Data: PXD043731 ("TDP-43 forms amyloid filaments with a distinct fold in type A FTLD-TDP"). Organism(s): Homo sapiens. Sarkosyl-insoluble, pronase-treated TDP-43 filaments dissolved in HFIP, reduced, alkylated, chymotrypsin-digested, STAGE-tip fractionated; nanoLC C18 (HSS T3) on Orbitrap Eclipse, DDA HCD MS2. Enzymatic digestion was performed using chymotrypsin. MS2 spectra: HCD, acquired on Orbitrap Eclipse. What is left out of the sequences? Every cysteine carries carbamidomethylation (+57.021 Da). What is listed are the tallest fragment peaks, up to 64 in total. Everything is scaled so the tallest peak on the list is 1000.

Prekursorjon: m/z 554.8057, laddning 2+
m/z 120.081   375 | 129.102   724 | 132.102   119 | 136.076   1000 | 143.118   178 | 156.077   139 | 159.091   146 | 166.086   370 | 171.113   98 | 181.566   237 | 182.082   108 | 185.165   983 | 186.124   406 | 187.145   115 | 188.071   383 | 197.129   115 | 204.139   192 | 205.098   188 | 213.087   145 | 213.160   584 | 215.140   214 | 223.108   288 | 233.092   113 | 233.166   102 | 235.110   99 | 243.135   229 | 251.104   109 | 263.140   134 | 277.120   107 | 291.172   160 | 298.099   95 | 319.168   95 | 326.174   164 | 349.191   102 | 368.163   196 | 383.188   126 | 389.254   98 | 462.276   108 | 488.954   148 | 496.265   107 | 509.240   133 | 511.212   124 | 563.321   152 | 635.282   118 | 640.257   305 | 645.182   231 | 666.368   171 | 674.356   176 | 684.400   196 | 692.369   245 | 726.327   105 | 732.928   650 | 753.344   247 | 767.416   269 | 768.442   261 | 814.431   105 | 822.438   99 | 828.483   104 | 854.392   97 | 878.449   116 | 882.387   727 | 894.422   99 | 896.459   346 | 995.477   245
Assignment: VLETIGKYW
Estimated confidence: very high, 99%
Modifications: none
Calculated monoisotopic mass: 1107.5964 Da
Error: +0.4 ppm
Backbone bonds with an ion: 6 of 8
Protein: Secernin-1 (SCRN1, Q12765)
Protein positions: 167-175
Protein's organism: Homo sapiens
Measured neutral mass: 1107.597 Da
Residues the ladder does not order: V1-L2, I5-G6
Peak identities: 136.076: immonium Y, 159.091: immonium W, 185.165: a2, 205.098: y1, 213.160: b2, 349.191: internal-GKY, 368.163: y2, 462.276: internal-IGKY, 496.265: y3, 666.368: y5, 767.416: y6, 878.449: y7-H2O, 896.459: y7